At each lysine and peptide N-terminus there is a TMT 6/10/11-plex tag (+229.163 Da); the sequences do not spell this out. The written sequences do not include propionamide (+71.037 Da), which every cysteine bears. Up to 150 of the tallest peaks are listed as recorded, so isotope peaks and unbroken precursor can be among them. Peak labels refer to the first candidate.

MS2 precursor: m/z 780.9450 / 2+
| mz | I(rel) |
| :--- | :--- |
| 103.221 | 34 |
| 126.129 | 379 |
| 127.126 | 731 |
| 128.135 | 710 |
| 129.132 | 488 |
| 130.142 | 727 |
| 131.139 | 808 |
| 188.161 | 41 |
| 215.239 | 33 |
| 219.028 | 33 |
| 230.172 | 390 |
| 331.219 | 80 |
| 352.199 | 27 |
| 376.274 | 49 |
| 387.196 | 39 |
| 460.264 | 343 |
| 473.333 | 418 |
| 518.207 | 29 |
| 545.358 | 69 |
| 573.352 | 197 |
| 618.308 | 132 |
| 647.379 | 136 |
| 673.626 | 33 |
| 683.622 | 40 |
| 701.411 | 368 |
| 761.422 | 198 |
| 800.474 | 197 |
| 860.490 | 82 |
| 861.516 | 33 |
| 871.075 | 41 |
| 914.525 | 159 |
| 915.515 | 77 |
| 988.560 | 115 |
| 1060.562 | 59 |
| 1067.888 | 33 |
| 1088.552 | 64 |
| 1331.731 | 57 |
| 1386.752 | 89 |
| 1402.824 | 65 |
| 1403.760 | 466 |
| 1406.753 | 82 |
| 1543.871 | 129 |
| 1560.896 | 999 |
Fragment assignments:
376.274,y1 +K
473.333,y2 +P
647.379,y3 +C
761.422,y4 +N
860.490,y5 +V
988.560,y6 +Q
331.219,b1 +T
460.264,b2 +E
573.352,b3 +I
701.411,b4 +Q
800.474,b5 +V
914.525,b6 +N
1088.552,b7 +C
545.358,a3
1560.896,precursor
230.172,intact tag
126.129,reporter
127.126,reporter
128.135,reporter
129.132,reporter
130.142,reporter
131.139,reporter
Sequences that fit:
  TEIQVNCPK (prob. 99%)
Calculated monoisotopic mass: 1559.8747 Da; Mass error: +0.5 ppm; Matched intensity: 83%; Neutral mass: 1559.875 Da

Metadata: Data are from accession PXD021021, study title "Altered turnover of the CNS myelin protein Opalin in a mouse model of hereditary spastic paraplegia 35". The sample was obtained from Mus musculus. The sample: material: brain myelin; mixed conditions: wild type and FA2H knockout at 6, 13 and 17 months. Proteins were proteolysed with trypsin. For these measurements the instrument was LTQ Orbitrap Velos. Multiply charged fragments may be listed at their singly charged m/z, since the data were charge-deconvoluted.